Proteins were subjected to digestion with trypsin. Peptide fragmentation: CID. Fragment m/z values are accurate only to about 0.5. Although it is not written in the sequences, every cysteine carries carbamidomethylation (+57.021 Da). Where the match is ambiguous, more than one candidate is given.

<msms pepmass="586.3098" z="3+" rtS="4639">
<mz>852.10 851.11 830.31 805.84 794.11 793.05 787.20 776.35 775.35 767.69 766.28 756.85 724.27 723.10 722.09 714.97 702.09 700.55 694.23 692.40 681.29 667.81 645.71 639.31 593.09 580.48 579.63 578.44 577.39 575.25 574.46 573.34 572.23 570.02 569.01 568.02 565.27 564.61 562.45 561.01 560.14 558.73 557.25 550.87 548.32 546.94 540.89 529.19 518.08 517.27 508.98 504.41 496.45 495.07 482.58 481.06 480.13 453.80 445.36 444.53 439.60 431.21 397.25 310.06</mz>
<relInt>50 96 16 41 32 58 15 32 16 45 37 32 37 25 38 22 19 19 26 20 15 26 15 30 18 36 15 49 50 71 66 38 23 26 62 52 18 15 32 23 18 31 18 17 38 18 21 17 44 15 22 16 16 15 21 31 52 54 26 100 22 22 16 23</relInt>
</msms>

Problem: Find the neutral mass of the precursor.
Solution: The m/z less the proton mass (1.00728), all multiplied by 3, is 1755.908 Da.

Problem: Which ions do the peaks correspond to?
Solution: 310.06 [y2], 397.25 [b7²⁺], 453.80 [b8²⁺], 480.13 [y4], 482.58 [y8²⁺], 518.08 [b9²⁺], 593.09 [y5], 639.31 [b11²⁺], 667.81 [b12²⁺], 722.09 [y6], 724.27 [b13²⁺], 793.05 [b7], 794.11 [b7 iso1], 805.84 [b14²⁺], 851.11 [y7], 852.10 [y7 iso1]

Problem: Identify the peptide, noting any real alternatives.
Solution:
1. VPFYGQTLEELGLYK (0.99)

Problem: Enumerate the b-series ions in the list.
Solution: b7, b8, b9, b11, b12, b13 and b14.